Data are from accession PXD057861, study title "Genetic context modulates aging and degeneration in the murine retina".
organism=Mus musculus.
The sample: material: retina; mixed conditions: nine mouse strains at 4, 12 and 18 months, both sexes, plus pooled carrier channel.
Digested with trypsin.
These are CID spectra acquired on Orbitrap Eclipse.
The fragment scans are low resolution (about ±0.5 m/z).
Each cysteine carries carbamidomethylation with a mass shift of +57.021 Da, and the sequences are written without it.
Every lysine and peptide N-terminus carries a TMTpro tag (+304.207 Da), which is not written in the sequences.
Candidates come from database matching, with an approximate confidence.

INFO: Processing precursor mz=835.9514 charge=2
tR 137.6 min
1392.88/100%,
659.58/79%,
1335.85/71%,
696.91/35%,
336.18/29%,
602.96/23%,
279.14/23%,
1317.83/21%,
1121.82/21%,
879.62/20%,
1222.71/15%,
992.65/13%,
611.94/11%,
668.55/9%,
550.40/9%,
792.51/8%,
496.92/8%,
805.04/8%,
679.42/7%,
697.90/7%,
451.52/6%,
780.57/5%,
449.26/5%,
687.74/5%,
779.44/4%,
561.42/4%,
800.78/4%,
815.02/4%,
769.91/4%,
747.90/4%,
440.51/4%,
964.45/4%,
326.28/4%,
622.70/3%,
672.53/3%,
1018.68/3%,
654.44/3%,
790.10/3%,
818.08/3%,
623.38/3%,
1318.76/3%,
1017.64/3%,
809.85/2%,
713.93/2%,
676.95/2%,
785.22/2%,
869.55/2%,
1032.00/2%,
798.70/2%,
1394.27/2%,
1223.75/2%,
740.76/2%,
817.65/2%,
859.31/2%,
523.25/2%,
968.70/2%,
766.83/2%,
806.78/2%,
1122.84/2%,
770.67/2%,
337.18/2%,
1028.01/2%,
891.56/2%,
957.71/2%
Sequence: FADAAVLETLGPY
Estimated confidence: confident
Other candidates: none found
Modifications: only the fixed ones
Elemental formula: C72[13C]7H120N14[15N]2O23
Calculated monoisotopic mass: 1669.8888 Da
Bond coverage: 7 of 12
Species: Mus musculus
Measured neutral mass: 1669.888 Da
Order not fixed by the main ion series: F1-A5, P12-Y13
Assigned peaks: 279.14 [y2], 336.18 [y3], 449.26 [y4], 550.40 [y5], 679.42 [y6], 792.51 [y7], 891.56 [y8], 780.57 [b5], 879.62 [b6], 992.65 [b7], 1121.82 [b8], 1222.71 [b9], 1335.85 [b10], 1392.88 [b11], 1317.83 [b10-H2O], 1122.84 [b8 M+1], 1223.75 [b9 M+1], 1318.76 [b10-H2O M+1]